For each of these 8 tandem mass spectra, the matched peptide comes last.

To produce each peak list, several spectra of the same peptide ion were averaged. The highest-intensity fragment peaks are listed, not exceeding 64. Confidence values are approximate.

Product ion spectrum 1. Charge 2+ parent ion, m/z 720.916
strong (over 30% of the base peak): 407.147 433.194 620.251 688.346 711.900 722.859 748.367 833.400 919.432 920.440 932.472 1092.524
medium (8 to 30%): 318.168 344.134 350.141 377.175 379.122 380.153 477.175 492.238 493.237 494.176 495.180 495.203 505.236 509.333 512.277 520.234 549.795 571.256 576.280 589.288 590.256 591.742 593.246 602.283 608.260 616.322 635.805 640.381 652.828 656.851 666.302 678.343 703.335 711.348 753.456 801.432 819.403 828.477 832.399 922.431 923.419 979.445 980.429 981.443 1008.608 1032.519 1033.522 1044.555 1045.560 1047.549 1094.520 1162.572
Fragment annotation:
318.168  y4
433.194  y5
589.288  y7
688.346  y8
801.432  y9
932.472  y10
1045.560  y11
656.851  y14^2
509.333  b5
640.381  b6
753.456  b7
1008.608  b10
711.900  precursor-H2O^2
512.277  int. PAVIM
Interpretation: KPAVIMIVGVN[Deamidated]GGGK
Confidence in the match: very strong

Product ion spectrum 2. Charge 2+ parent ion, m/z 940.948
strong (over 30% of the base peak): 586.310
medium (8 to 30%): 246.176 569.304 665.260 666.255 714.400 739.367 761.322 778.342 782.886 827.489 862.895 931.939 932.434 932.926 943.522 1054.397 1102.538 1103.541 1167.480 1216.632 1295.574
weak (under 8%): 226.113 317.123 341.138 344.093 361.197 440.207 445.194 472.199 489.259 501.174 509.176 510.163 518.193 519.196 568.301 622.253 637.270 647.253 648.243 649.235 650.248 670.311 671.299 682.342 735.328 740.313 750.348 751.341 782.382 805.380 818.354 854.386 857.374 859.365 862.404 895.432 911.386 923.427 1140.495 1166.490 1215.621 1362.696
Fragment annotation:
246.176  y2
361.197  y3
489.259  y5
586.310  y6
714.400  y7
827.489  y8
1102.538  y10
1215.621  y11
1362.696  y12
739.367  y13^2
782.886  y14^2
862.895  y15^2
317.123  b3
519.196  b5
666.255  b6
1054.397  b9
1167.480  b10
1295.574  b11
818.354  b15^2
568.301  y6-H2O
569.304  y6-NH3
854.386  y15-NH3^2
501.174  b5-H2O
648.243  b6-H2O
649.235  b6-NH3
761.322  b7-H2O
859.365  b16-NH3^2
931.939  precursor-H2O^2
932.434  precursor-NH3^2
226.113  int. PGA
341.138  int. PGAD
440.207  int. PGADV
510.163  int. C[Carbamidomethyl]SN[Deamidated]F
932.926  precursor-NH3^2+i
Interpretation: GVC[Carbamidomethyl]SN[Deamidated]FLC[Carbamidomethyl]DLKPGADVK
Confidence in the match: very strong

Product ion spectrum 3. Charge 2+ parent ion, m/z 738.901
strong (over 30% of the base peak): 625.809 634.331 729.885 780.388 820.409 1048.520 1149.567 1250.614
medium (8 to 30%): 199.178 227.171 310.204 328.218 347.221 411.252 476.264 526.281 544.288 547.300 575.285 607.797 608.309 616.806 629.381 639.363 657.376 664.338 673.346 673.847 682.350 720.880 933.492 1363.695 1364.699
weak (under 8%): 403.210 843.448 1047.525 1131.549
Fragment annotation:
347.221  y3
476.264  y4
547.300  y5
634.331  y6
820.409  y7
933.492  y8
1048.520  y9
1149.567  y10
575.285  y10^2
1250.614  y11
625.809  y11^2
1363.695  y12
682.350  y12^2
227.171  b2
328.218  b3
544.288  b5
657.376  b6
843.448  b7
1131.549  y10-H2O
616.806  y11-H2O^2
673.346  y12-H2O^2
673.847  y12-NH3^2
310.204  b3-H2O
411.252  b4-H2O
526.281  b5-H2O
639.363  b6-H2O
199.178  a2
629.381  a6
729.885  precursor-H2O^2
1364.699  y12+i
Interpretation: ILTTN[Deamidated]LWSAELSK
Confidence in the match: very strong

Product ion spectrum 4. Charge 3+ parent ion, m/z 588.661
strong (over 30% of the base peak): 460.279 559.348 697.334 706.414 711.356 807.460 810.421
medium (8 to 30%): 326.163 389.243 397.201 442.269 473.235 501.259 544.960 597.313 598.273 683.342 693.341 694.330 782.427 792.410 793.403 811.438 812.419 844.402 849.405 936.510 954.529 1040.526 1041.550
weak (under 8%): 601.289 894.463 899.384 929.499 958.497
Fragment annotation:
389.243  y3
460.279  y4
559.348  y5
706.414  y6
807.460  y7
954.529  y8
597.313  b6
711.356  b7
810.421  b8
442.269  y4-H2O
936.510  y8-H2O
693.341  b7-H2O
694.330  b7-NH3
792.410  b8-H2O
793.403  b8-NH3
1040.526  b10-H2O
782.427  a8
326.163  int. PLD
397.201  int. PLDA
598.273  int. PLDASN
811.438  b8+i
Interpretation: IPLDASNVFTFVATLR
Confidence in the match: very strong

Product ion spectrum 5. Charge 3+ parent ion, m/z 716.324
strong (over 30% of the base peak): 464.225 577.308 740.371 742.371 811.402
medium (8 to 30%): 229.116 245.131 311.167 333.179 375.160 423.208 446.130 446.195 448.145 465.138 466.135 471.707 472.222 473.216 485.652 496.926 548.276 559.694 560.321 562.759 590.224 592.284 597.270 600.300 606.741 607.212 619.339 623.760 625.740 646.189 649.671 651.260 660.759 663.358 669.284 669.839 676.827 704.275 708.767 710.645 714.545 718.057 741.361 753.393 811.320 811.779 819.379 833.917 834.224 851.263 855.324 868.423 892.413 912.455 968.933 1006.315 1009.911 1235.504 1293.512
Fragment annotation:
333.179  y3
464.225  y4
577.308  y5
740.371  y6
811.402  y7
912.455  y8
742.371  b7
1235.504  b11
710.645  precursor-NH3^3
448.145  int. C[Carbamidomethyl]DTA
Interpretation: LASIDQNMSC[Carbamidomethyl]DTAYLMTGR
Confidence in the match: strong

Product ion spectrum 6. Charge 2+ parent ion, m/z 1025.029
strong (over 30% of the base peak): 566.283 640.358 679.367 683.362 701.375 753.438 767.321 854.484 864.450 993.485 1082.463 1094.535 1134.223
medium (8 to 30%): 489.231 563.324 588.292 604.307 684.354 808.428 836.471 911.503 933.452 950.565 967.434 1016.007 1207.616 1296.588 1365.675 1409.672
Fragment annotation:
489.231  y4
767.321  y6
967.434  y8
1082.463  y9
1296.588  y11
1409.672  y12
640.358  b7
753.438  b8
854.484  b9
836.471  b9-H2O
1016.007  precursor-H2O^2
Interpretation: LAGGLDLLTLDSLYDEANR
Confidence in the match: strong

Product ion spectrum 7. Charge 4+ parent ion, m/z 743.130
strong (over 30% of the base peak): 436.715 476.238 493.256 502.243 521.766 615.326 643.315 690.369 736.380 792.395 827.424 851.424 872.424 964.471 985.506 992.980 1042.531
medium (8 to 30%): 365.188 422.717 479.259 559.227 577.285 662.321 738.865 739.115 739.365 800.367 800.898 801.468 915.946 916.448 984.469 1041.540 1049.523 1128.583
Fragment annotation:
476.238  y4
577.285  y5
690.369  y6
827.424  y7
1128.583  y10
736.380  y13^2
800.898  y14^2
851.424  y15^2
915.946  y16^2
964.471  y17^2
643.315  y17^3
992.980  y18^2
662.321  y18^3
1049.523  y19^2
365.188  b3
502.243  b4
615.326  b5
872.424  b7
436.715  b7^2
985.506  b8
493.256  b8^2
1042.531  b9
521.766  b9^2
984.469  y18-NH3^2
738.865  precursor-NH3^4
739.115  precursor-NH3^4+i
739.365  precursor-NH3^4+2i
916.448  y16^2+i
Interpretation: HNLHIEQLGPETETELSTLHLTSQNK
Confidence in the match: very strong

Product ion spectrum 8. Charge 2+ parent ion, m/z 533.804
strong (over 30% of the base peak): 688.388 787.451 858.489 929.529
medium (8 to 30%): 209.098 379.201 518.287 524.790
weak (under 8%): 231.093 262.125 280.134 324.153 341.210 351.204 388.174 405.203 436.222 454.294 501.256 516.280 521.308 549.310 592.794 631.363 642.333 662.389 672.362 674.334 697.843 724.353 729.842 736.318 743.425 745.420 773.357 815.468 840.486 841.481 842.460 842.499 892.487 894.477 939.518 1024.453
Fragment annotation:
405.203  y3
518.287  y4
631.363  y5
688.388  y6
787.451  y7
858.489  y8
929.529  y9
209.098  b2
280.134  b3
379.201  b4
436.222  b5
549.310  b6
662.389  b7
892.487  b9
388.174  y3-NH3
501.256  y4-NH3
840.486  y8-H2O
841.481  y8-NH3
262.125  b3-H2O
745.420  b8-H2O
351.204  a4
521.308  a6
524.790  precursor-H2O^2
231.093  int. TE
341.210  int. AVGI
Interpretation: HAAVGILTER
Confidence in the match: very strong

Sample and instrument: Sample from Zea mays. Peptide fragmentation: CID.